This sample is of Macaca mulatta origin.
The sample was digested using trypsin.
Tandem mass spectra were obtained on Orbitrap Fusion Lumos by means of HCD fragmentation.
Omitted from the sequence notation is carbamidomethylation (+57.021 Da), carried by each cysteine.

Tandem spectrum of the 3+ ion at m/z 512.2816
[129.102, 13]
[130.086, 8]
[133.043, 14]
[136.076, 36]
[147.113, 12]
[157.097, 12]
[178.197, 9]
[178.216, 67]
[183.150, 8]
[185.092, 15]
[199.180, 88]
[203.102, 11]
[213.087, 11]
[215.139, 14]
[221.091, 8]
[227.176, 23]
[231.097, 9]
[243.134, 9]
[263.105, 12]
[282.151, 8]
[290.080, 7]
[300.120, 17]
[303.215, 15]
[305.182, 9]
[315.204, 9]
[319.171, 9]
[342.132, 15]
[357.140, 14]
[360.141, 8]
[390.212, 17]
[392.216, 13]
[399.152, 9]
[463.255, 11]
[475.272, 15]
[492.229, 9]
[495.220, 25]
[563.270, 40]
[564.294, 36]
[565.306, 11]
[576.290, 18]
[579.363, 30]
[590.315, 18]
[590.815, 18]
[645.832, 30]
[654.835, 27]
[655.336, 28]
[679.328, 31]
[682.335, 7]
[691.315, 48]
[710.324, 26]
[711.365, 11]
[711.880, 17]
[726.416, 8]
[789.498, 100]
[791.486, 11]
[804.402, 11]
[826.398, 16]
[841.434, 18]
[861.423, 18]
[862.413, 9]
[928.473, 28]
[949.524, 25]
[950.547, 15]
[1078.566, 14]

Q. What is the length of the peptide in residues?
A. Peptide length = 12 residues.

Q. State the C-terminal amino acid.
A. K, lysine.

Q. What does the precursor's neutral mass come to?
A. By the relation M = (m/z − 1.00728) × 3, M is 1533.823 Da.

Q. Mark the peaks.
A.
129.102,y1-H2O
130.086,y1-NH3
133.043,Imm-C(cam)
136.076,Imm-Y
147.113,y1
199.180,a2
227.176,b2
303.215,y2
342.132,internal ETE-H2O
360.141,internal ETE
475.272,y7++
579.363,y4
590.315,y9++
590.815,y9++ iso1
645.832,y10-H2O++
654.835,y10++
655.336,y10++ iso1
789.498,y6
949.524,y7
1078.566,y8

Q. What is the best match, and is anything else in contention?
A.
1) LLETECPLYIRK [near certain, 99%]
Looks chimeric with: YGIDWASGR (2+, m/z 512.75): b2 221.091, y3 319.171, y4 390.212, y5 576.290, y6 691.315, y7 804.402, y8 861.423